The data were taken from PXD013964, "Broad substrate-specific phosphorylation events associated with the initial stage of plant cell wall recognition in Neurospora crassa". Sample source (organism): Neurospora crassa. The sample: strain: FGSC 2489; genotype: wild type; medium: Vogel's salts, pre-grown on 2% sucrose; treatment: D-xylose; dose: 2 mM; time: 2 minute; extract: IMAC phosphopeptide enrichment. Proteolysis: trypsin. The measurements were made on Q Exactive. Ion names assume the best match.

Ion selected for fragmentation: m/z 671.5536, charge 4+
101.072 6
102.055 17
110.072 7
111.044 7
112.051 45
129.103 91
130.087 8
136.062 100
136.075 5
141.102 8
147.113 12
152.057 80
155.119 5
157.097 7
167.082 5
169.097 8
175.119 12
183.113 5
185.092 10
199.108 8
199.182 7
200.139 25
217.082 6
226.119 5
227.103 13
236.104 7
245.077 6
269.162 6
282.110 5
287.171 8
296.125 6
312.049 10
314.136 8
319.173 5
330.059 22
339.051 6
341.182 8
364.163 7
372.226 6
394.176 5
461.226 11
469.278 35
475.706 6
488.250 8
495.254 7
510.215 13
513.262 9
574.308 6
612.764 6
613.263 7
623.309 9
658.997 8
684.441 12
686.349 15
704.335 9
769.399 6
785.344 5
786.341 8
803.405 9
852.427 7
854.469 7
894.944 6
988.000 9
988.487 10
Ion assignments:
ion	m/z
y1	147.113
y3	372.226
y4	469.278
y7	854.469
b2	200.139
b3	287.171
b5	513.262
b7^2+	341.182
y1-H2O	129.103
y1-NH3	130.087
y13-H3PO4^2+	769.399
b2-NH3	183.113
b3-H2O	269.162
b5-H2O	495.254
imm(Q)	101.072
imm(E)	102.055
Best match: AKSPEPAES(ph)AS(ph)EDELKEQKPPQK - favoured / AKS(ph)PEPAESAS(ph)EDELKEQKPPQK - outside chance
Organism: Neurospora crassa
Measured neutral mass: 2682.185 Da